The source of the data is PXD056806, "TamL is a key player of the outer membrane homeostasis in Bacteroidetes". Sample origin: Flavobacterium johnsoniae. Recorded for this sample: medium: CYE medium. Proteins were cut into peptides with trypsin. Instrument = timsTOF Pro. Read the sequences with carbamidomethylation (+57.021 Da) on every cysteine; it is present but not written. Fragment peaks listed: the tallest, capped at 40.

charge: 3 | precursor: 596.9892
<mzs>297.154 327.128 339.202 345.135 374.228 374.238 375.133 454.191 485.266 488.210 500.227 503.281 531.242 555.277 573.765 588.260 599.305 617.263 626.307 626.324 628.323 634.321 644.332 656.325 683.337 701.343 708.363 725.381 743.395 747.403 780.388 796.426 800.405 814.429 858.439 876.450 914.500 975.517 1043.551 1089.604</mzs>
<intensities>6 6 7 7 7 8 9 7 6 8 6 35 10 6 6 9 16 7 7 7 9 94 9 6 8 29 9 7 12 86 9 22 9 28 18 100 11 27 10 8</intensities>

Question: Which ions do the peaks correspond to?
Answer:
y3 +NIK	374.238
y4 +E	503.281
y5 +M	634.321
y6 +I	747.403
y7 +E	876.450
y8 +V	975.517
b5	485.266
b7 +SE	701.343
b8 +L	814.429
y7-H2O	858.439
y11-NH3++	644.332
y12-NH3++	708.363
b4-H2O	339.202
b6-NH3	555.277
b7-H2O	683.337
b8-H2O	796.426
internal MEN	375.133

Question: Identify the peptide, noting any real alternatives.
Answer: GISVQSELVEIMENIK
Confidence: 0.99

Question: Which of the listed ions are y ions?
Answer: y3, y4, y5, y6, y7 and y8.

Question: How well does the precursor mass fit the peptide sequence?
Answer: The theoretical value, m/z 596.9852, yields a relative error of +6.6 ppm.

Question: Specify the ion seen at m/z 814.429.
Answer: The peak at m/z 814.429 comes from b8, that is, the first 8 residues (GISVQSEL), charge 1+.

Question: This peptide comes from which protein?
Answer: Thiol-disulfide isomerase or thioredoxin (SAMN05444388_11195, A0A1M5TEG4), residues 186 to 201.